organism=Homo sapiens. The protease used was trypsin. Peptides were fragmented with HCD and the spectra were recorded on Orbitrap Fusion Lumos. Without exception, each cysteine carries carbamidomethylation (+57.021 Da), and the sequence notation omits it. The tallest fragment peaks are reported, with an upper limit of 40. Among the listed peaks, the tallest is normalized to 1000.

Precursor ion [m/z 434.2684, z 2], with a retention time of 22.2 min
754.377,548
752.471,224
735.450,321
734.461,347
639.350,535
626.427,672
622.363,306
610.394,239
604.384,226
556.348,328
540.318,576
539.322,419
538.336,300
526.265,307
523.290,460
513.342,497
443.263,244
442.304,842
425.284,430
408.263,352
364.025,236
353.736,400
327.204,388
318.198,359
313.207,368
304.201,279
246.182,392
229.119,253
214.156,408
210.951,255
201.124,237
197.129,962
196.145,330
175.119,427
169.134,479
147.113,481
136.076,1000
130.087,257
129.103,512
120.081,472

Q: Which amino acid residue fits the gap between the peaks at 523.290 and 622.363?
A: Subtraction gives 99.073, which matches the residue mass of valine (V) (99.068).

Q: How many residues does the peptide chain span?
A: Length: 8 residues.

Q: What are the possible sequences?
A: QVPTPVVK
Reliability: 85%
Alternative assignments: YVFLVVK 10%

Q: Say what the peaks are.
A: y1 = 147.113, y2 = 246.182, y4 = 442.304, b5 = 523.290, b6 = 622.363, y1-H2O = 129.103, y1-NH3 = 130.087

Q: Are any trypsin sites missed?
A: Zero missed sites.

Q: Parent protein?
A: Microtubule-associated protein 1B (MAP1B, P46821), residues 524 to 531.

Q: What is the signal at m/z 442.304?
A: m/z 442.304 is assigned as y4, that is, the last 4 residues (PVVK), charge 1+.